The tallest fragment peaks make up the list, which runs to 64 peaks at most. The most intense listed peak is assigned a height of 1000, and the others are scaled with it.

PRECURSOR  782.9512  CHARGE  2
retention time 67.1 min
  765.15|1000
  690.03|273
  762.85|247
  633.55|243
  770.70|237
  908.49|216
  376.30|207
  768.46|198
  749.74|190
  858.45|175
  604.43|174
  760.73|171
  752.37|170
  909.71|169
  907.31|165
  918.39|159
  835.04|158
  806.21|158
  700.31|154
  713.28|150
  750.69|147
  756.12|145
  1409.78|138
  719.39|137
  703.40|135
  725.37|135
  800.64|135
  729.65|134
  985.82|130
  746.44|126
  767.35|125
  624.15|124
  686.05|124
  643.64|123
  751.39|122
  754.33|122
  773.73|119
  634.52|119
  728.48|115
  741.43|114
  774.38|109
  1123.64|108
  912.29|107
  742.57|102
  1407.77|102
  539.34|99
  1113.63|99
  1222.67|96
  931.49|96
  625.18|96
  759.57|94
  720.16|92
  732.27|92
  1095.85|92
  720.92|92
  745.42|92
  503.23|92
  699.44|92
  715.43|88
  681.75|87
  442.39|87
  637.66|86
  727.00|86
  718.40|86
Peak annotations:
376.30,y1 +K(tmt)
1123.64,y7
1222.67,y8 +V
442.39,b2 +(tmt)-LV
931.49,b6
Peptide call: (tmt)-LVLNFDEEK(tmt)
Est. probability: 90%
Formula: C66[13C]8H119N13[15N]2O21 | Matched intensity: 6% | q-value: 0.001 | Protein match: Nucleolar protein 12 (Nol12, Q8BG17) | Species: Mus musculus | Measured neutral mass: 1563.888 Da | Residues whose order the peaks leave open: L3-D6

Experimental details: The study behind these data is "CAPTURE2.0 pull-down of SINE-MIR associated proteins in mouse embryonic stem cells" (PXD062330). The analysed material came from Mus musculus. Recorded for this sample: strain: embryonic stem cells; material: cells; extract: CAPTURE2.0 biotin pull-down (biotinylated dCas9 with MIR-targeting sgRNAs). Digested with trypsin. Fragment spectra were generated by CID and measured on Orbitrap Eclipse. Fragment masses are of low resolution, good to about 0.5 m/z.